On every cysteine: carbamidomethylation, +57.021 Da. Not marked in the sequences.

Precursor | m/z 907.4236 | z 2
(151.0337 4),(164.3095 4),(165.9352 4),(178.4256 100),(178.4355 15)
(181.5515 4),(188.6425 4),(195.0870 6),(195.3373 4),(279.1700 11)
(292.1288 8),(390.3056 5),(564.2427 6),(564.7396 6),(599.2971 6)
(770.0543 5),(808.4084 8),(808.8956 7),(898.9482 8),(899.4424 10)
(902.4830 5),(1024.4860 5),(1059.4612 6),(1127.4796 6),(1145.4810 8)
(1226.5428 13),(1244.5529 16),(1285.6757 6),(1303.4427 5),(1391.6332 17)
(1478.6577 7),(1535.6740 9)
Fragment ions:
- 279.1700: y_2 +FL
- 195.0870: b_2 +GH
- 599.2971: b_5 +IYQ
- 1145.4810: b_11
- 1244.5529: b_12 +V
- 1391.6332: b_13 +F
- 1478.6577: b_14 +S
- 1535.6740: b_15 +G
- 1127.4796: b_11-H2O
- 564.2427: b_11-H2O 2+
- 564.7396: b_11-NH3 2+
- 1226.5428: b_12-H2O
- 292.1288: int(FSG)
Suggested sequence: GHIYQGSEADSVFSGFL
ID confidence: 0.90
PTMs: none
Monoisotopic mass: 1812.8319 Da
Bonds covered: 7 of 16
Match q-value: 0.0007
Measured neutral mass: 1812.833 Da
Cleavage: one end was not made by the enzyme

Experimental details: Species sampled: Homo sapiens. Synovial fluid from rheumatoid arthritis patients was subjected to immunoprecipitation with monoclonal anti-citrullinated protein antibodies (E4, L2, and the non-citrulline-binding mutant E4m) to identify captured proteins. Sample details: material: synovial fluid, immunoprecipitated; clinical group: rheumatoid arthritis. Digestion was done with trypsin. The measurements used Orbitrap Fusion Lumos as the mass spectrometer and HCD for fragmentation.